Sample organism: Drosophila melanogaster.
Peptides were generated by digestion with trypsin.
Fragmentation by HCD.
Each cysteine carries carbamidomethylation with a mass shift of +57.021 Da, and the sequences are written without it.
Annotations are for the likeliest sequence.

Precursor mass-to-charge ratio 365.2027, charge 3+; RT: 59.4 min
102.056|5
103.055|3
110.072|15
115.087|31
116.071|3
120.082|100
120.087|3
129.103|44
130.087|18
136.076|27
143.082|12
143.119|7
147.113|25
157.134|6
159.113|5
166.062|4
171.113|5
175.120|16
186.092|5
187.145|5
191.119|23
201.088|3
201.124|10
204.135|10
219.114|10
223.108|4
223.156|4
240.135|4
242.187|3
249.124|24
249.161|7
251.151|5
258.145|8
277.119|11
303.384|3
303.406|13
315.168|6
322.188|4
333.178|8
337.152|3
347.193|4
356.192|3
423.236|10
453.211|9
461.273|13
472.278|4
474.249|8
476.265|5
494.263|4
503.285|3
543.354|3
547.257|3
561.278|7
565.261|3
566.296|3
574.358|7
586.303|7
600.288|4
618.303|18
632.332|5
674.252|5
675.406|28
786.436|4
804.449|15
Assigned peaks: y1 +K at 147.11; y2 +G at 204.14; y3 +E at 333.18; y4 +K at 461.27; y5 +I at 574.36; y6 +T at 675.41; y7 +E at 804.45; y8^2+ +F at 476.27; b2 +AA at 143.08; b9^2+ at 474.25; y1-18 at 129.10; y1-17 at 130.09; y3-18 at 315.17; y7-18 at 786.44; a2 at 115.09; int. AF-28 at 191.12; int. AF at 219.11; int. KE-18 at 240.14; int. IK at 242.19; int. FE-28 at 249.12; int. KE at 258.15; int. FE at 277.12; int. ETIK at 472.28; Imm-E at 102.06; Imm-F at 120.08
Ranked matches:
* AAFETIKEGK (0.99)
Elemental formula: C49H80N12O16
Theoretical neutral mass: 1092.5815 Da
Precursor mass error: +4.3 ppm
Share of listed intensity explained: 63%
Backbone bonds with an ion: 8 of 9
From protein: Probable isocitrate dehydrogenase [NAD] subunit alpha, mitochondrial (Idh3a, Q9VWH4)
Protein positions: 345-354
Observed mass: 1092.586 Da